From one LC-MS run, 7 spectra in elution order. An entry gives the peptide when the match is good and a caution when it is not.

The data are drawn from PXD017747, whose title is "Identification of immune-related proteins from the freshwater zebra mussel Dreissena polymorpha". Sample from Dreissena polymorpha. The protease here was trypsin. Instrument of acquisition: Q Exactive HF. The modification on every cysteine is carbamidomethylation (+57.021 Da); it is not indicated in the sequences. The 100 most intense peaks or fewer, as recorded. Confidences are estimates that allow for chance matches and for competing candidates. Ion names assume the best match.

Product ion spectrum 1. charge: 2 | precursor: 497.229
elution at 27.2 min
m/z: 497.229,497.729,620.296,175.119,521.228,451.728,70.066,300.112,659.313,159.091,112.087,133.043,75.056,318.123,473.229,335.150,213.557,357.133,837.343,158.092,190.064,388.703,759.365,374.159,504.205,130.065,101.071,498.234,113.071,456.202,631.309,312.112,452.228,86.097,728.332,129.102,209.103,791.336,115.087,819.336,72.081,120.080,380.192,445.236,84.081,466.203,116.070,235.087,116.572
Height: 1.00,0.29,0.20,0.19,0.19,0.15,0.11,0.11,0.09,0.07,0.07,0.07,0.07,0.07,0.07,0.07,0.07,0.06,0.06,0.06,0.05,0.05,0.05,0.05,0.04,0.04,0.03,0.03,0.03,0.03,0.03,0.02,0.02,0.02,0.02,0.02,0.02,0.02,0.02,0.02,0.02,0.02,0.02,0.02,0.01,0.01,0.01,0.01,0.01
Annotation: no ion series assigned
Peptide call: no peptide assigned
Observed mass: 992.443 Da

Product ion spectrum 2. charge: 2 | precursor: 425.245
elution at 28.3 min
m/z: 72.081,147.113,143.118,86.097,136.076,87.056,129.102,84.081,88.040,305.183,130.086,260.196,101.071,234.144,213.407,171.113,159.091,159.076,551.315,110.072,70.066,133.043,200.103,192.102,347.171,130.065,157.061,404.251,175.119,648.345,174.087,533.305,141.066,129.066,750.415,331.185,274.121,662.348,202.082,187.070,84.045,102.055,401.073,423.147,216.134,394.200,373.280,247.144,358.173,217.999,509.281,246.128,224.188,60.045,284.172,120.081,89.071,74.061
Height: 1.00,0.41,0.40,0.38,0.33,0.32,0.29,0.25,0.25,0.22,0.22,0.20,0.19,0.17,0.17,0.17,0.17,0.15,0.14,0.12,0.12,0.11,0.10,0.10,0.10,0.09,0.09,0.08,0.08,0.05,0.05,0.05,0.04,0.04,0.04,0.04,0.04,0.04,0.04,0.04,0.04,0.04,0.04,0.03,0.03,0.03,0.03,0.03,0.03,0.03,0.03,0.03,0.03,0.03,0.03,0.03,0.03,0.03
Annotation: {"60.045": "immonium S", "72.081": "immonium V", "84.045": "immonium Q-NH3", "84.081": "immonium K-NH3", "101.071": "immonium Q", "120.081": "immonium F", "129.102": "y1-H2O", "130.086": "y1-NH3", "141.066": "internal AS-H2O", "143.118": "a2", "147.113": "y1", "159.076": "internal AS", "171.113": "b2", "200.103": "internal AQ", "216.134": "y2-H2O", "234.144": "y2", "247.144": "internal FV", "305.183": "y3", "331.185": "y6-H2O²⁺", "347.171": "internal AQF", "404.251": "y4", "533.305": "y5-H2O", "551.315": "y5", "662.348": "y6-NH3", "750.415": "y7"}
Peptide call: VAQFVASK
P(correct): 99%
PTMs: none | Chemical formula: C39H64N10O11 | Monoisotopic mass: 848.4756 Da | From protein: Uncharacterized protein (DPMN_160274, A0A9D4IRH2) | Observed mass: 848.475 Da

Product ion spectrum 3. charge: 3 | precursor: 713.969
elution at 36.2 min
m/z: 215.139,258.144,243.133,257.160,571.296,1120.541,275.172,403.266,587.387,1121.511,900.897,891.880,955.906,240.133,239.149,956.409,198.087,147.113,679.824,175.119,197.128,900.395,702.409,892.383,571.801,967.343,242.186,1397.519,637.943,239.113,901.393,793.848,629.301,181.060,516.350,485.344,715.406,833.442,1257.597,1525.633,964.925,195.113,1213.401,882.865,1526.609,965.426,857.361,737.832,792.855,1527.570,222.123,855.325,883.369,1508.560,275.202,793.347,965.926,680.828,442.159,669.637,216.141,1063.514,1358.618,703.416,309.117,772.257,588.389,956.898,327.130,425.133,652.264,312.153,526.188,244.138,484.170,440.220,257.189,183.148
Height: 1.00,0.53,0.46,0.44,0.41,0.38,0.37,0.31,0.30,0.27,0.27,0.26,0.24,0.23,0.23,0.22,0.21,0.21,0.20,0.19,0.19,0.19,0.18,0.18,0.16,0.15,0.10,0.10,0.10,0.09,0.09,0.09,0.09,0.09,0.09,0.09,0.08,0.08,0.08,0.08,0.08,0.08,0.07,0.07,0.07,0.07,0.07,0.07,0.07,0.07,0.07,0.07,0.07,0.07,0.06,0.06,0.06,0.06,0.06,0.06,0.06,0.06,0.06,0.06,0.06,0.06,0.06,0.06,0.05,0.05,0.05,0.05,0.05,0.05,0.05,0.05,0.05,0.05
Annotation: no ion series assigned
Peptide call: unassigned
Observed mass: 2138.885 Da

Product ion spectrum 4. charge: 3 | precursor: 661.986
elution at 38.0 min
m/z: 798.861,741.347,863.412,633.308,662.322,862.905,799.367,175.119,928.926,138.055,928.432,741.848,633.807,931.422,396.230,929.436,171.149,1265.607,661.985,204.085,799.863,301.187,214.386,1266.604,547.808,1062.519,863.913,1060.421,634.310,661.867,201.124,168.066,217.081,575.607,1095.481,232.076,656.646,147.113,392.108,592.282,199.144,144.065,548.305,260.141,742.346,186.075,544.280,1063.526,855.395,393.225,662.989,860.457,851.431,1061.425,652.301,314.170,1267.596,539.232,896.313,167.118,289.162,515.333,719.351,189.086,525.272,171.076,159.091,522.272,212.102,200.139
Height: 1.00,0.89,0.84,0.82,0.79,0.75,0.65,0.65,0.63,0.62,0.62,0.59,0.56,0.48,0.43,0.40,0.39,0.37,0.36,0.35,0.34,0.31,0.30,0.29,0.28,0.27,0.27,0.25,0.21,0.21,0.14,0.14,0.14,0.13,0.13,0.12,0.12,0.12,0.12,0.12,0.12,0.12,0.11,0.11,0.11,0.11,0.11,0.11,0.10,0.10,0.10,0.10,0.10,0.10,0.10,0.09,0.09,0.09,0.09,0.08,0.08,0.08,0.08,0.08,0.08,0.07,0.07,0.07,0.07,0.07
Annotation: no ion series assigned
Peptide call: unassigned
Observed mass: 1982.936 Da

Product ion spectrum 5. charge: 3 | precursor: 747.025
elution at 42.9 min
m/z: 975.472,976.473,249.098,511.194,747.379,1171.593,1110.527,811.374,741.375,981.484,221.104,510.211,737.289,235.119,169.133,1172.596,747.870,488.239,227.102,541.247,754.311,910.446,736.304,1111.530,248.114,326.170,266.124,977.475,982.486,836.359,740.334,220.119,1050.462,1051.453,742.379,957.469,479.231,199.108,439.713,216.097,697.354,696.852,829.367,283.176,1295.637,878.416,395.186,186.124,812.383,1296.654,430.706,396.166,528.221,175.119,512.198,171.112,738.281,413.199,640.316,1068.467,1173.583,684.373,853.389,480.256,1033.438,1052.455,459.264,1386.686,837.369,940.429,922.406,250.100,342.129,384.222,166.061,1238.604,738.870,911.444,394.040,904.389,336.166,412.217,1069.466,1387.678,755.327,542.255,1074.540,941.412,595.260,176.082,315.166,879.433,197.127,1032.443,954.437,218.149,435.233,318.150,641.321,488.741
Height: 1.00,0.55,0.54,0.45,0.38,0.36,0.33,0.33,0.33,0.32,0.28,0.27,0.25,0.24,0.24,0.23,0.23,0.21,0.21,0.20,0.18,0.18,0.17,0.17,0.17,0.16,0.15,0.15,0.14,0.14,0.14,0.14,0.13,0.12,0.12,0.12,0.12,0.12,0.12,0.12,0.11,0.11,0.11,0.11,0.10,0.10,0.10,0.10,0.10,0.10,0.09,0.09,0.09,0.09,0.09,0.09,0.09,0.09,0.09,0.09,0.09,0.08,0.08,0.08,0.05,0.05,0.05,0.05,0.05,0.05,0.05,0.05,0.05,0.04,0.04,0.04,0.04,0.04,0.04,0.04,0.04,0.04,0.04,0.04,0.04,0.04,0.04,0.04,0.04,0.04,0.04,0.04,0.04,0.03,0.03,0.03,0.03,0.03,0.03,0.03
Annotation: no ion series assigned
Peptide call: no peptide assigned
Observed mass: 2238.053 Da

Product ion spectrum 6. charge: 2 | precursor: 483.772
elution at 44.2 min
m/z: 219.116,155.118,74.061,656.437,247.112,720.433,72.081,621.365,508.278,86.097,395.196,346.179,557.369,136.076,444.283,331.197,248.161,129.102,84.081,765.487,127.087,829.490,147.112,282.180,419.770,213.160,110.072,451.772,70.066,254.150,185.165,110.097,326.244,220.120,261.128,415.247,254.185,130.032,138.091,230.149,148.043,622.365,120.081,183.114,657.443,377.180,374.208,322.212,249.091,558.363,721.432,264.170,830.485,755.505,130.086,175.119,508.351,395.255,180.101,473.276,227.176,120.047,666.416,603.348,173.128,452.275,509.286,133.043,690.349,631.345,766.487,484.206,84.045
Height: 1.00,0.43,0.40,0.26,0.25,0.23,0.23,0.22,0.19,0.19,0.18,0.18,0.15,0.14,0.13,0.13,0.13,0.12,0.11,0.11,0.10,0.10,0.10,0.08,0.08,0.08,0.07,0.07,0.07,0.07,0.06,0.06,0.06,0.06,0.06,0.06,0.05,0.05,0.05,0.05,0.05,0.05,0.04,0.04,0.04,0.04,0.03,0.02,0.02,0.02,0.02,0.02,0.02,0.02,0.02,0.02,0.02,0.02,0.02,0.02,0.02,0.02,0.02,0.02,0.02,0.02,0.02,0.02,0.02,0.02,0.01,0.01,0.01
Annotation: {"74.061": "immonium T", "84.081": "immonium K-NH3", "86.097": "immonium L/I", "129.102": "y1-H2O", "130.086": "y1-NH3", "147.112": "y1", "230.149": "y2-H2O", "248.161": "y2", "331.197": "y3-CH4SO", "346.179": "b3", "395.196": "y3", "444.283": "y4-CH4SO", "451.772": "p-CH4SO²⁺", "452.275": "p-CH4SO²⁺ isotope", "508.278": "y4", "509.286": "y4 isotope", "557.369": "y5-CH4SO", "603.348": "y5-H2O", "621.365": "y5", "622.365": "y5 isotope"}
Peptide call: MLTILM(ox)TK
P(correct): 85%
Alternatives: something else (15%)
PTMs: oxidation on M6 | Chemical formula: C42H79N9O12S2 | Monoisotopic mass: 965.5290 Da | From protein: Huntingtin (DPMN_165455, A0A9D4EXM4) | Observed mass: 965.529 Da

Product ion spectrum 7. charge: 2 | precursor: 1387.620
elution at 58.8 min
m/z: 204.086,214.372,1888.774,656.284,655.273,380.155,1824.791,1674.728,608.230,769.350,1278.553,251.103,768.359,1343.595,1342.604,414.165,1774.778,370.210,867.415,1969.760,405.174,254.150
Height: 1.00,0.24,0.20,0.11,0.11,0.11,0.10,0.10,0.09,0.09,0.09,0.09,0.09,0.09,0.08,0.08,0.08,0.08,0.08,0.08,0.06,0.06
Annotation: no ion series assigned
Peptide call: none found
Observed mass: 2773.225 Da